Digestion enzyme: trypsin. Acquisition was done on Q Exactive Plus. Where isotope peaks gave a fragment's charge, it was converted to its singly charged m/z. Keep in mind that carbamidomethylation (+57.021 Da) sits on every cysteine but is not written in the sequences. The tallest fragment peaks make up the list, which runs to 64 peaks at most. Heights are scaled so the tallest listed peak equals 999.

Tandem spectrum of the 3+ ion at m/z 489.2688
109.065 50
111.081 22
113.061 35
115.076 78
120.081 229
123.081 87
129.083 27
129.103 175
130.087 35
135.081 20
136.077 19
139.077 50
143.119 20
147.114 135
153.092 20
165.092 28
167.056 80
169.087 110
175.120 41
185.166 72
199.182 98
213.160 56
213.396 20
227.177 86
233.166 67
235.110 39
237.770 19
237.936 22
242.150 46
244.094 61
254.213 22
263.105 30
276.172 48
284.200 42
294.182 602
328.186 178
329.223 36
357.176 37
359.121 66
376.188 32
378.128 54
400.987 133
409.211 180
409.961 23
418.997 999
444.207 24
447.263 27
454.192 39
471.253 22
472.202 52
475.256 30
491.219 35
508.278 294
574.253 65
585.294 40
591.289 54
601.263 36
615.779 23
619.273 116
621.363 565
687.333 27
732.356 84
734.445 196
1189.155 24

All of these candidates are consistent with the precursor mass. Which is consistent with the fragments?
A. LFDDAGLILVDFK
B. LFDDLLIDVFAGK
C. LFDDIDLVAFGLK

Option: A; peptide: LFDDAGLILVDFK.

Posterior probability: 99%
Annotation: 120.081 F immonium; 129.103 y1-H2O; 130.087 y1-NH3; 147.114 y1; 185.166 LV-CO internal; 199.182 LI-CO internal; 213.160 LV internal; 227.177 LI internal; 233.166 a2; 235.110 FD-CO internal; 242.150 AGL internal; 244.094 DAG internal; 263.105 FD internal; 276.172 y2-H2O; 284.200 GLI internal; 294.182 y2; 328.186 LVD internal; 357.176 DAGL internal; 359.121 DDAG internal; 376.188 b3; 378.128 FDD internal; 409.211 y3; 475.256 LVDF internal; 491.219 b4; 508.278 y4; 601.263 b6-H2O; 619.273 b6; 621.363 y5; 732.356 b7; 734.445 y6